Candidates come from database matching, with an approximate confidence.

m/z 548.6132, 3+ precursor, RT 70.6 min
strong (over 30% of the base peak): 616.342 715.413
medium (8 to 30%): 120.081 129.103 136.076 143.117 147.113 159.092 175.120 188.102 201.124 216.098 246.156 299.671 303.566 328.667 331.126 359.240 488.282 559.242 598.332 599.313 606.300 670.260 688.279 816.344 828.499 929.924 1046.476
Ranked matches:
1. NTDLDEQLVQELAR - very high
Mods: none; Molecular formula: C68H114N20O27; Calculated mass: 1642.8162 Da; Explained intensity: 69%; Bond coverage: 11 of 13; Precursor neutral mass: 1642.818 Da; Stretches of unproven order: N1-T2, L4-D5
Explained peaks: 175.120 is y1; 188.102 is a2; 216.098 is b2; 246.156 is y2; 299.671 is y5-H2O²⁺; 331.126 is b3; 359.240 is y3; 488.282 is y4; 559.242 is b5; 598.332 is y5-H2O; 599.313 is y5-NH3; 616.342 is y5; 670.260 is b6-H2O; 688.279 is b6; 715.413 is y6; 816.344 is b7; 828.499 is y7

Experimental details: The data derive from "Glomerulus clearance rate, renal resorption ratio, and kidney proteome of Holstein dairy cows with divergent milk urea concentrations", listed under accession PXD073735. The sample comes from Bos taurus. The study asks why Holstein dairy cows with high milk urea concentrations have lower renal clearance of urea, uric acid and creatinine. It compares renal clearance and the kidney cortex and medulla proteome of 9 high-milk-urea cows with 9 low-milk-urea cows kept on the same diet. Digestion: trypsin. The instrument in this experiment was Q Exactive HF.